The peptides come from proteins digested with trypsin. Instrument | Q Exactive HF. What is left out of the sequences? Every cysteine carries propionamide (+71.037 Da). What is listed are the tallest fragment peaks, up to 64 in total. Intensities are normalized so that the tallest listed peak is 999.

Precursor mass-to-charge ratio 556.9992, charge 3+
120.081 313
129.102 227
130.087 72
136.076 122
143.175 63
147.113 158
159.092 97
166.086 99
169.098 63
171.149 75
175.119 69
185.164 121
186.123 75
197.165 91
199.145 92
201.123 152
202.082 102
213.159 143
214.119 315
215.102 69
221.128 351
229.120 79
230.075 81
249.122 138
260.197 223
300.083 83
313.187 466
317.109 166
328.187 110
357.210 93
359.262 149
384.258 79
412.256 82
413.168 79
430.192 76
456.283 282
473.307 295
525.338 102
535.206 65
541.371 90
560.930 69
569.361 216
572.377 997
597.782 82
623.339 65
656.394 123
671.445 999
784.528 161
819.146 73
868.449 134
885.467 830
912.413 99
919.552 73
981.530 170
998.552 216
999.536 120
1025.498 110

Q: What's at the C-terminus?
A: The residue is lysine (K).

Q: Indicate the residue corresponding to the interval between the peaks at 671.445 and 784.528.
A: A residue mass of 113.084, that of leucine or isoleucine (L/I), matches the observed gap of 113.083.

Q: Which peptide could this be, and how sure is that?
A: KLDVLSNDLVVNVLK
Confidence: almost certain, 99%

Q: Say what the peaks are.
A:
  129.102 y1-18
  130.087 y1-17
  147.113 y1
  171.149 internal VV-28
  185.164 internal VL-28
  186.123 internal VN-28
  199.145 internal VV
  201.123 internal LS
  202.082 internal SN
  213.159 internal VL
  214.119 internal VN
  215.102 internal DV
  229.120 internal LD
  230.075 internal ND
  260.197 y2
  313.187 internal VVN
  317.109 internal SND
  328.187 internal LDV
  357.210 b3
  359.262 y3
  384.258 y7-17^2+
  412.256 internal VVNV
  430.192 internal LSND
  456.283 b4
  473.307 y4
  541.371 a5
  569.361 b5
  572.377 y5
  656.394 b6
  671.445 y6
  784.528 y7
  868.449 b8-17
  885.467 b8
  981.530 b9-17
  998.552 b9

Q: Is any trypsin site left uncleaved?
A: Missed cleavage count: 1; located after K1.

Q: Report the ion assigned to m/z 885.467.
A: Ion: b8. m/z: 885.467. Corresponds to the first 8 residues (KLDVLSND), charge 1+.